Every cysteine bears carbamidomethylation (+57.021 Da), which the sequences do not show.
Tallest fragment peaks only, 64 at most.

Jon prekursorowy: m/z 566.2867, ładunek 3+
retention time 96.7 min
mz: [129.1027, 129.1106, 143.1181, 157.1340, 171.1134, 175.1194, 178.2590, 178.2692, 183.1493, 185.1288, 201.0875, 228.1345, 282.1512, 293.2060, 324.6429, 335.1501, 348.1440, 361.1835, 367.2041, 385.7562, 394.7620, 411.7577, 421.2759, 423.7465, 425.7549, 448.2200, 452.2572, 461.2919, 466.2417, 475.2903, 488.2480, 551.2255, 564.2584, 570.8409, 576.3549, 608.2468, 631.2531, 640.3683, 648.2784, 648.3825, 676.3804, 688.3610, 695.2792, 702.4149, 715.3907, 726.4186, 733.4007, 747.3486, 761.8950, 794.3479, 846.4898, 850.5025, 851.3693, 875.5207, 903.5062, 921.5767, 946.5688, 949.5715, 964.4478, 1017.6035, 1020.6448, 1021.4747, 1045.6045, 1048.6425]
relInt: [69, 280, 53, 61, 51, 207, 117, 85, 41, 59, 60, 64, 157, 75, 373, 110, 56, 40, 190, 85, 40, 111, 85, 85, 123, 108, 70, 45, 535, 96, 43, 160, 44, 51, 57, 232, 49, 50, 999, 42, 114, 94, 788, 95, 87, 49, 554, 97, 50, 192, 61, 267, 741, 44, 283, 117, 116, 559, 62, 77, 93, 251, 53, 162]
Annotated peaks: int IG-CO (143.12); int IG (171.11); y1+ (175.12); int GLG (228.13); b6++ (282.15); b4-H2O+ (335.15); y6++ (348.14); y3+ (361.18); b8++ (367.20); b9++ (423.75); y4+ (448.22); b10++ (452.26); b5+ (466.24); y5+ (608.25); a7+ (648.38); b7+ (676.38); y6+ (695.28); b8-H2O+ (715.39); b8+ (733.40); y7+ (794.35); b9+ (846.49); y8+ (851.37); b10+ (903.51); y9+ (964.45); y10+ (1021.47)
Proposed sequence: HGASLPIGLGVSCSADR
Match confidence: 0.99
Not ruled out: none found
Modified residues: only the fixed ones
Mass error: +1.2 ppm
Matched intensity: 50%
Bonds covered: 11 of 16
Protein match: Fumarate hydratase class I (fumB, Q2K7M1)
Position in protein: 265-281
Organism: Rhizobium etli
Measured neutral mass: 1695.838 Da
Order taken from the database: H1-L5, A15-D16

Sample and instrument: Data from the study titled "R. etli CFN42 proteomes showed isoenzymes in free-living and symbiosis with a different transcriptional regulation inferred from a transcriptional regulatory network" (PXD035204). Organism: Rhizobium etli CFN 42. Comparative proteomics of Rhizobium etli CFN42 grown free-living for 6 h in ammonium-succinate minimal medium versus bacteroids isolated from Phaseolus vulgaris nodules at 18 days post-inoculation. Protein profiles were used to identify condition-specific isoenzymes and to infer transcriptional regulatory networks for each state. Sample conditions: strain: CFN42; material: free-living cells; setting: free-living culture; time: 6 h growth; medium: minimal medium with ammonium chloride and succinate. The proteins underwent trypsin digestion. Mass spectrometer LTQ, fragmentation HCD.